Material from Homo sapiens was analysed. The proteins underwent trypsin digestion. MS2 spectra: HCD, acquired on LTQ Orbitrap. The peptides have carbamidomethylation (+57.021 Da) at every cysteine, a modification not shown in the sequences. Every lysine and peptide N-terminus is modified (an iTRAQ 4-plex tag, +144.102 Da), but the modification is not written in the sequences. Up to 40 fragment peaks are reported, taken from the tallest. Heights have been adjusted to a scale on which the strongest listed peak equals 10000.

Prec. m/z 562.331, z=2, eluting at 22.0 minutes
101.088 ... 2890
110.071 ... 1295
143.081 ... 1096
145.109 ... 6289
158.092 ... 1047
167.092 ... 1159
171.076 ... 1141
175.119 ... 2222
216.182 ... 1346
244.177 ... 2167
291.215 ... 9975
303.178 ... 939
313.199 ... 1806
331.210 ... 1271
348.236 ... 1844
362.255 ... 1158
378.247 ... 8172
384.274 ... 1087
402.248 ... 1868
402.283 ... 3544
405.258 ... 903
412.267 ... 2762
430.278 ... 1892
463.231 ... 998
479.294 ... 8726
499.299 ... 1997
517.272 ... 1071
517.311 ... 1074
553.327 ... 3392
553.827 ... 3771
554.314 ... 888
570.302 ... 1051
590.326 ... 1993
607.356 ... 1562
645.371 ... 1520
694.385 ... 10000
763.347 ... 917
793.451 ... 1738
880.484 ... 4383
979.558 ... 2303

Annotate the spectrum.
m/z 145.109: intact tag
m/z 216.182: a1
m/z 244.177: b1
m/z 291.215: y1
m/z 313.199: b2-H2O
m/z 331.210: b2
m/z 378.247: y2
m/z 402.283: a3
m/z 412.267: b3-H2O
m/z 430.278: b3
m/z 479.294: y3
m/z 499.299: b4-H2O
m/z 517.311: b4
m/z 553.327: p-H2O²⁺
m/z 553.827: p-H2O²⁺ 13C
m/z 590.326: y4-NH3
m/z 607.356: y4
m/z 645.371: b5
m/z 694.385: y5
m/z 793.451: y6
m/z 880.484: y7

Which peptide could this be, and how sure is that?
VSVSQTSK
Posterior probability: 99%
Could also be: none in contention

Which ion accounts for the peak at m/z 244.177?
m/z: 244.177 | Ion: b1 | Description: the first residue (V), charge 1+